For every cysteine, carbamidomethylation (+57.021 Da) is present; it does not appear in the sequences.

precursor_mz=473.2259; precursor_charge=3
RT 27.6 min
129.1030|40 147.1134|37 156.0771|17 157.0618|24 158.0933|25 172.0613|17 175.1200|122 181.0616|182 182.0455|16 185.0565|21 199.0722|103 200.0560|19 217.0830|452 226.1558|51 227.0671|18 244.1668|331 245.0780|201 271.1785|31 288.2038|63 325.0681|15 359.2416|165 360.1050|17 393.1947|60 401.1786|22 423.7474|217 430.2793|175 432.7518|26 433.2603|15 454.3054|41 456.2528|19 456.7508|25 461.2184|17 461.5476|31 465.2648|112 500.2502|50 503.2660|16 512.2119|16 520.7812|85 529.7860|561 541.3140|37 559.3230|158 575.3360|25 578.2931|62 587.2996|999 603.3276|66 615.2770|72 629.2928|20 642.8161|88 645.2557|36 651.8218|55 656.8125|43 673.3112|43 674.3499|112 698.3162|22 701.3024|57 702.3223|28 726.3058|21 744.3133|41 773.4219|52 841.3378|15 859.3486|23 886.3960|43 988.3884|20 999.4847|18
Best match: DEDERVDEAALR [99%]
Modifications: none
Chemical formula: C56H92N18O25
Error: +5.5 ppm
Share of listed intensity explained: 69%
Bonds covered: 11 of 11
Source protein: Ubiquitin-associated domain-containing protein 1 (UBAC1, Q9BSL1)
Residues: 187-198
Organism: Homo sapiens
Residues whose order the peaks leave open: none
Peak identities:
y1-NH3 158.09
y1 175.12
a2 217.08
b2-H2O 227.07
b2 245.08
y2-NH3 271.18
y2 288.20
y3 359.24
b3 360.11
internal-DER 401.18
y4 430.28
y8-NH3++ 456.75
y8++ 465.26
internal-DERV 500.25
y9-H2O++ 520.78
y9++ 529.79
y5-H2O 541.31
y5 559.32
y10-H2O++ 578.29
y10++ 587.30
y11-H2O++ 642.82
b5 645.26
y11++ 651.82
y6 674.35
b6-H2O 726.31
b6 744.31
y7 773.42
b7-H2O 841.34
b7 859.35
b8 988.39

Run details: Biological source: Homo sapiens. Peptide fragmentation: HCD.